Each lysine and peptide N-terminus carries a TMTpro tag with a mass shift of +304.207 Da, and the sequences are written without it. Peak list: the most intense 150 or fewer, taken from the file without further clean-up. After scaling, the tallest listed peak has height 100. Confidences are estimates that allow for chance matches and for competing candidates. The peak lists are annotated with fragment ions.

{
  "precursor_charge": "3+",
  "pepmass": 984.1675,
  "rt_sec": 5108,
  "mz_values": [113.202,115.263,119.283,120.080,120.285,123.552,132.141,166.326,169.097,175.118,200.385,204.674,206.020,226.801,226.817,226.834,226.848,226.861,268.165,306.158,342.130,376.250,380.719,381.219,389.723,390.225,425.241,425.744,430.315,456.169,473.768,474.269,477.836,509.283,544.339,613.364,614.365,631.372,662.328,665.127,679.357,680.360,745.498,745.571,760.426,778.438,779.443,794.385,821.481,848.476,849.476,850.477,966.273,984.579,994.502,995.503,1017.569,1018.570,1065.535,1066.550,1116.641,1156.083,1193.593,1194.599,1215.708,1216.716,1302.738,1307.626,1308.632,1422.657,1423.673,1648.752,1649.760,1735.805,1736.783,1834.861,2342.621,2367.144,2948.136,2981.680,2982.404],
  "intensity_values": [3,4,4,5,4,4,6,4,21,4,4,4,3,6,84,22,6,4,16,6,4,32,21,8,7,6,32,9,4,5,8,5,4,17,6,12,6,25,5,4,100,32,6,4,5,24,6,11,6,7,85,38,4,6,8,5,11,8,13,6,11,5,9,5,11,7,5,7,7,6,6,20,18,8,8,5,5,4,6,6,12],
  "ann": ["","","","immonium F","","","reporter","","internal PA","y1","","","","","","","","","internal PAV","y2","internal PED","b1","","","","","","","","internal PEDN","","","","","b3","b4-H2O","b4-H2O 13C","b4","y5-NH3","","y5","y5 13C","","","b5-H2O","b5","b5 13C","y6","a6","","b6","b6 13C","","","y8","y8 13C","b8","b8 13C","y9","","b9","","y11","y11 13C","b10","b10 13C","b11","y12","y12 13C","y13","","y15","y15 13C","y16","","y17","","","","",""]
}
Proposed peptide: APASFAPAVVSPEDNGAASLDPLYMR
Match confidence: very high
Formula: C125[13C]7H205N31[15N]2O41S
Calculated monoisotopic mass: 2949.4867 Da
Intensity explained: 63%
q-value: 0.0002
Protein match: Uncharacterized protein (Bd0225, Q6MR73)
Position in protein: 45-70
Taxon: Bdellovibrio bacteriovorus

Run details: The sample was taken from Bdellovibrio bacteriovorus HD100. Conditions of this sample: strain: HD100 and K-12 MG1655; material: cell pellet; genotype: wild type; medium: Ca/HEPES buffer. The proteins underwent trypsin digestion. Run on Orbitrap Fusion Lumos.